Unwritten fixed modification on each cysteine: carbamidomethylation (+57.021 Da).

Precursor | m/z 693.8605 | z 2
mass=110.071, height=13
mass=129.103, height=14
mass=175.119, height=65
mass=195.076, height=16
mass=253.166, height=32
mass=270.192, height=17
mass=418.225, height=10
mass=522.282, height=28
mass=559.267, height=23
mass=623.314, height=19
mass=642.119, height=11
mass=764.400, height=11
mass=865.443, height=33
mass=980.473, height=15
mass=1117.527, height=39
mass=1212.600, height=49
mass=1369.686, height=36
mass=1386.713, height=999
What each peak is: 175.119 -> y1 +R | 623.314 -> y5 | 865.443 -> y7 +IE | 980.473 -> y8 +D | 1117.527 -> y9 +H | 559.267 -> y9++ | 270.192 -> b2 +LR | 522.282 -> b4 +HD | 764.400 -> b6 +IE | 418.225 -> b7++ +A | 1212.600 -> b10 +YVD | 253.166 -> b2-NH3 | 1386.713 -> precursor | 110.071 -> immonium H
Putative peptide: LRHDIEAYVDR - 99%
Modified residues: none | Chemical formula: C60H95N19O19 | Source protein: Transport protein USO1 (SMACR_09359, A0A8S8ZFR5) | Position in protein: 968-978 | Order taken from the database: L1-R2, I5-E6, Y8-D10

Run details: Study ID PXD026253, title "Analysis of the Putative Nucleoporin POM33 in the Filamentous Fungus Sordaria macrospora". Sample: Sordaria macrospora. The sample was digested using trypsin. The mass spectrometer used for acquisition was Q Exactive HF. Fragments with a clear isotope pattern were recalculated as singly charged ions.